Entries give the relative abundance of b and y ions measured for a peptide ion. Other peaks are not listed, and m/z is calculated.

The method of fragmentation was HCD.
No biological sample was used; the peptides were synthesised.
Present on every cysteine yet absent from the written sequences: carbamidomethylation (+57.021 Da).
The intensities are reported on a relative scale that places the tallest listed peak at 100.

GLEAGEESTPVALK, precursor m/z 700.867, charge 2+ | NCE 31
mz:147.113 ab:21 "y_1"
mz:171.113 ab:100 "b_2"
mz:260.197 ab:23 "y_2"
mz:300.155 ab:58 "b_3"
mz:331.234 ab:36 "y_3"
mz:371.193 ab:10 "b_4"
mz:428.214 ab:4 "b_5"
mz:430.302 ab:3 "y_4"
mz:527.355 ab:92 "y_5"
mz:557.257 ab:5 "b_6"
mz:628.403 ab:23 "y_6"
mz:686.299 ab:3 "b_7"
mz:715.435 ab:51 "y_7"
mz:844.477 ab:50 "y_8"
mz:973.520 ab:22 "y_9"
mz:1030.542 ab:90 "y_10"
mz:1101.579 ab:58 "y_11"
mz:1230.621 ab:12 "y_12"

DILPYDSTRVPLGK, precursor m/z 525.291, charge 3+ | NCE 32
mz:147.113 ab:4 "y_1"
mz:204.134 ab:10 "y_2"
mz:229.118 ab:38 "b_2"
mz:317.218 ab:1 "y_3"
mz:342.202 ab:2 "b_3"
mz:414.271 ab:10 "y_4"
mz:429.264 ab:3 "y_8++"
mz:486.777 ab:4 "y_9++"
mz:513.340 ab:2 "y_5"
mz:568.309 ab:14 "y_10++"
mz:616.835 ab:100 "y_11++"
mz:669.441 ab:1 "y_6"
mz:673.377 ab:24 "y_12++"
mz:770.488 ab:2 "y_7"
mz:857.520 ab:9 "y_8"
mz:972.547 ab:19 "y_9"
mz:1135.611 ab:14 "y_10"
mz:1232.663 ab:1 "y_11"

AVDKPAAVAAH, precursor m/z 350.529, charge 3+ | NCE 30
mz:156.077 ab:100 "y_1"
mz:171.113 ab:19 "b_2"
mz:199.113 ab:2 "y_4++"
mz:227.114 ab:36 "y_2"
mz:298.151 ab:46 "y_3"
mz:318.677 ab:46 "y_7++"
mz:382.724 ab:8 "y_8++"
mz:397.219 ab:21 "y_4"
mz:414.235 ab:2 "b_4"
mz:440.238 ab:4 "y_9++"
mz:468.257 ab:22 "y_5"
mz:489.772 ab:2 "y_10++"
mz:511.287 ab:3 "b_5"
mz:539.294 ab:22 "y_6"
mz:582.325 ab:6 "b_6"
mz:636.346 ab:62 "y_7"
mz:653.362 ab:6 "b_7"
mz:764.441 ab:1 "y_8"

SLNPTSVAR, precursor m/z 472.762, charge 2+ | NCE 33
mz:175.119 ab:46 "y_1"
mz:201.123 ab:29 "b_2"
mz:246.156 ab:13 "y_2"
mz:315.166 ab:3 "b_3"
mz:315.682 ab:14 "y_6++"
mz:345.224 ab:8 "y_3"
mz:372.704 ab:2 "y_7++"
mz:432.257 ab:20 "y_4"
mz:533.304 ab:12 "y_5"
mz:630.357 ab:100 "y_6"
mz:744.400 ab:60 "y_7"

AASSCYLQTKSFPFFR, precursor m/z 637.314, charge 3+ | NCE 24
mz:143.081 ab:26 "b_2"
mz:175.119 ab:1 "y_1"
mz:230.114 ab:7 "b_3"
mz:283.658 ab:5 "y_4++"
mz:464.756 ab:1 "y_7++"
mz:515.279 ab:3 "y_8++"
mz:566.309 ab:20 "y_4"
mz:579.309 ab:6 "y_9++"
mz:635.851 ab:11 "y_10++"
mz:713.377 ab:3 "y_5"
mz:717.382 ab:20 "y_11++"
mz:797.398 ab:30 "y_12++"
mz:800.409 ab:8 "y_6"
mz:840.914 ab:39 "y_13++"
mz:884.430 ab:100 "y_14++"
mz:919.948 ab:8 "y_15++"
mz:928.504 ab:1 "y_7"
mz:1029.552 ab:2 "y_8"
mz:1157.610 ab:2 "y_9"

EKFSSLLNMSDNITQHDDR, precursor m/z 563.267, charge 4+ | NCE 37
mz:175.119 ab:59 "y_1"
mz:258.145 ab:15 "b_2"
mz:290.146 ab:67 "y_2"
mz:386.173 ab:7 "y_6++"
mz:405.213 ab:8 "b_3"
mz:492.245 ab:6 "b_4"
mz:499.736 ab:15 "y_8++"
mz:542.232 ab:49 "y_4"
mz:557.250 ab:7 "y_9++"
mz:579.277 ab:5 "b_5"
mz:600.766 ab:24 "y_10++"
mz:666.286 ab:5 "y_11++"
mz:670.290 ab:36 "y_5"
mz:692.361 ab:23 "b_6"
mz:771.338 ab:100 "y_6"
mz:805.445 ab:8 "b_7"
mz:884.422 ab:19 "y_7"
mz:919.488 ab:5 "b_8"
mz:998.465 ab:15 "y_8"
mz:1113.492 ab:9 "y_9"
mz:1200.524 ab:20 "y_10"

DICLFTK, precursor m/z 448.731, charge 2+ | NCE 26
mz:147.113 ab:12 "y_1"
mz:229.118 ab:15 "b_2"
mz:248.160 ab:9 "y_2"
mz:334.675 ab:9 "y_5++"
mz:389.149 ab:6 "b_3"
mz:391.217 ab:4 "y_6++"
mz:395.229 ab:12 "y_3"
mz:508.313 ab:15 "y_4"
mz:668.344 ab:100 "y_5"

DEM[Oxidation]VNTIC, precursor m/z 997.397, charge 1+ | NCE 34
mz:179.048 ab:14 "y_1"
mz:245.077 ab:13 "b_2"
mz:292.133 ab:10 "y_2"
mz:392.112 ab:100 "b_3"
mz:491.181 ab:19 "b_4"
mz:605.224 ab:3 "b_5"
mz:706.271 ab:8 "b_6"

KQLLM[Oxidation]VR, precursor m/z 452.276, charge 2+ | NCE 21
mz:175.119 ab:5 "y_1"
mz:257.161 ab:9 "b_2"
mz:274.187 ab:3 "y_2"
mz:370.245 ab:7 "b_3"
mz:388.228 ab:9 "y_6++"
mz:421.223 ab:7 "y_3"
mz:483.329 ab:2 "b_4"
mz:534.307 ab:20 "y_4"
mz:630.364 ab:1 "b_5"
mz:647.391 ab:72 "y_5"
mz:729.433 ab:3 "b_6"
mz:775.449 ab:100 "y_6"

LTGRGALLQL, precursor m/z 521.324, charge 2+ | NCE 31
mz:132.102 ab:29 "y_1"
mz:215.139 ab:8 "b_2"
mz:260.160 ab:18 "y_2"
mz:335.206 ab:7 "b_7++"
mz:373.245 ab:3 "y_3"
mz:391.748 ab:12 "b_8++"
mz:428.262 ab:3 "b_4"
mz:455.777 ab:11 "b_9++"
mz:556.320 ab:15 "b_6"
mz:669.404 ab:87 "b_7"
mz:782.488 ab:100 "b_8"
mz:827.510 ab:10 "y_8"
mz:910.547 ab:22 "b_9"
mz:928.557 ab:6 "y_9"

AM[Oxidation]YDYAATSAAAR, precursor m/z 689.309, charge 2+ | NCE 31
mz:175.119 ab:19 "y_1"
mz:219.080 ab:81 "b_2"
mz:246.156 ab:9 "y_2"
mz:317.193 ab:5 "y_3"
mz:382.143 ab:11 "b_3"
mz:388.230 ab:6 "y_4"
mz:475.262 ab:16 "y_5"
mz:497.170 ab:21 "b_4"
mz:576.310 ab:36 "y_6"
mz:647.347 ab:67 "y_7"
mz:660.233 ab:4 "b_5"
mz:718.384 ab:84 "y_8"
mz:731.271 ab:4 "b_6"
mz:881.448 ab:65 "y_9"
mz:996.474 ab:55 "y_10"
mz:1159.538 ab:100 "y_11"

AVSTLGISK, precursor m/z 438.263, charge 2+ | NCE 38
mz:147.113 ab:21 "y_1"
mz:171.113 ab:60 "b_2"
mz:234.145 ab:100 "y_2"
mz:258.145 ab:16 "b_3"
mz:347.229 ab:20 "y_3"
mz:359.193 ab:80 "b_4"
mz:404.250 ab:62 "y_4"
mz:472.277 ab:7 "b_5"
mz:517.334 ab:31 "y_5"
mz:618.382 ab:13 "y_6"
mz:705.414 ab:47 "y_7"
mz:804.483 ab:1 "y_8"

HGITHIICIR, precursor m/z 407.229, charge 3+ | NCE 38
mz:175.119 ab:42 "y_1"
mz:195.088 ab:51 "b_2"
mz:273.643 ab:16 "b_5++"
mz:288.203 ab:13 "y_2"
mz:308.172 ab:33 "b_3"
mz:330.185 ab:2 "b_6++"
mz:406.234 ab:5 "y_6++"
mz:409.219 ab:30 "b_4"
mz:448.234 ab:46 "y_3"
mz:456.758 ab:1 "y_7++"
mz:546.278 ab:21 "b_5"
mz:561.318 ab:100 "y_4"
mz:659.362 ab:2 "b_6"
mz:674.402 ab:54 "y_5"
mz:811.461 ab:6 "y_6"
mz:912.508 ab:4 "y_7"